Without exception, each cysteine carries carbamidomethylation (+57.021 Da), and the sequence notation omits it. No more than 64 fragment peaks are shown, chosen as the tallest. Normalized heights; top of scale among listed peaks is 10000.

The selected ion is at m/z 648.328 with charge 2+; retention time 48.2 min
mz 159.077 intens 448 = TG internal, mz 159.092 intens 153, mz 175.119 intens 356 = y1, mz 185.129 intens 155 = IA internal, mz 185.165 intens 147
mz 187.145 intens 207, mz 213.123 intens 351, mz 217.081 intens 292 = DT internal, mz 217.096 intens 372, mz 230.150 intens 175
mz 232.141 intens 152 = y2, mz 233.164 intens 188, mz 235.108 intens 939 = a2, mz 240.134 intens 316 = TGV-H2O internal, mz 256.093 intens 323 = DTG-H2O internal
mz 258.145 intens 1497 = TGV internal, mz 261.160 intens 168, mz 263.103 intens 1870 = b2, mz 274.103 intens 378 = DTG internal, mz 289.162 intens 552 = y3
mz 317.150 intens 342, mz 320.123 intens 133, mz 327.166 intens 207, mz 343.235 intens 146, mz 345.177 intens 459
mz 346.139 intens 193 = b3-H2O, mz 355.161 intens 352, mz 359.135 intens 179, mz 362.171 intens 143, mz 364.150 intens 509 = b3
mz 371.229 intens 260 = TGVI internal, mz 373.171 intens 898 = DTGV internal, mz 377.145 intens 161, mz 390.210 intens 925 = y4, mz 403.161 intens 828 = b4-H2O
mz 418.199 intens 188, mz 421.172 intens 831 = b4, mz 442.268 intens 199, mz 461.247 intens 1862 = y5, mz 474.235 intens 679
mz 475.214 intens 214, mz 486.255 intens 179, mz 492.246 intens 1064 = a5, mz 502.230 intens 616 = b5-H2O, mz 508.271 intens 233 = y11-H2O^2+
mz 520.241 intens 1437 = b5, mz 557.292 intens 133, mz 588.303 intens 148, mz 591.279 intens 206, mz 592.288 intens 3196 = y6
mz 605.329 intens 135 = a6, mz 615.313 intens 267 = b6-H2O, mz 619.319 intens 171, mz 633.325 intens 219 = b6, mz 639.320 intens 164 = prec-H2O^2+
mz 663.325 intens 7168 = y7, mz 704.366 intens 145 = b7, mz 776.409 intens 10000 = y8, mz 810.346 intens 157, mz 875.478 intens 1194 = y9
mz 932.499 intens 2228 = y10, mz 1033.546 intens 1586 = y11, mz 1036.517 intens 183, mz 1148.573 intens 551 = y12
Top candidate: FDTGVIAMATGGR, probability 90%
Theoretical neutral mass: 1294.6340 Da
Measured neutral mass: 1294.641 Da

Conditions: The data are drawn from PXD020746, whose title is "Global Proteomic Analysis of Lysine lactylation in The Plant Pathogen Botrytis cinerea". Proteome-wide survey of lysine lactylation in the necrotrophic plant pathogen Botrytis cinerea. Mycelial proteins from a pooled set of cultures were digested, lactylated peptides were enriched with a pan anti-lactyllysine antibody and identified by LC-MS/MS; there is no comparison between conditions. Conditions of this sample: organism: Botrytis cinerea; strain: B05.10; material: mycelium; genotype: wild type; medium: YEPD; extract: anti-lactyllysine enriched tryptic peptides. Protease: trypsin. The spectra come from Q Exactive HF, and fragmentation was by HCD.